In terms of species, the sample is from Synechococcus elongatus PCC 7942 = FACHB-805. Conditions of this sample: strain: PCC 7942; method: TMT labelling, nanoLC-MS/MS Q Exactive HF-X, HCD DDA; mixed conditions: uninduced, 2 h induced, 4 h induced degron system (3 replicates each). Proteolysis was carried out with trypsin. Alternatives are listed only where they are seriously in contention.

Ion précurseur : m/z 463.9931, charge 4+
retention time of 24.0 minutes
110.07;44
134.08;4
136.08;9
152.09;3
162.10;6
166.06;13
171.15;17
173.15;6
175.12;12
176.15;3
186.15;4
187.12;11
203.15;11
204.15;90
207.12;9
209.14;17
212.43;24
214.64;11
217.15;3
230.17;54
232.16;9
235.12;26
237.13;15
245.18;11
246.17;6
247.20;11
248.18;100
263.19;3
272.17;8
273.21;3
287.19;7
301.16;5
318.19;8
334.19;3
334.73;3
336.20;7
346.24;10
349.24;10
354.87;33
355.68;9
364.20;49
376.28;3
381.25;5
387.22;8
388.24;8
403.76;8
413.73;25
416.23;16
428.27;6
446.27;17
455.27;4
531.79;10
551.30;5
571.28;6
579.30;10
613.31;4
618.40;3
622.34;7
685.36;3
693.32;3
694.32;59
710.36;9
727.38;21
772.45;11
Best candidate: [+229.1629]-GEYDPHVVPSDRPR
Match confidence: 99%
Other possibilities: none in contention
Modified residues: a TMT 6/10/11-plex tag on the N-terminus | Error: +0.1 ppm | Bond coverage: 10 of 13 | From protein: NAD(P)H-quinone oxidoreductase subunit I (ndhI, Q31NJ5) | Precursor neutral mass: 1851.943 Da | Residues the ladder does not order: H6-V7, P9-D11
Peak annotations:
mz,ion
110.07,imm. H
136.08,imm. Y
175.12,y1
214.64,y3(2+)
230.17,intact tag
272.17,y2
287.19,b1
334.19,internal PHV
336.20,internal HVV
354.87,y9(3+)
355.68,y6-NH3(2+)
364.20,y6(2+)
387.22,y10(3+)
388.24,a2
413.73,y7(2+)
416.23,b2
428.27,y3
531.79,y9(2+)
551.30,a3
579.30,b3
613.31,y5-NH3
694.32,b4
710.36,y6-NH3
727.38,y6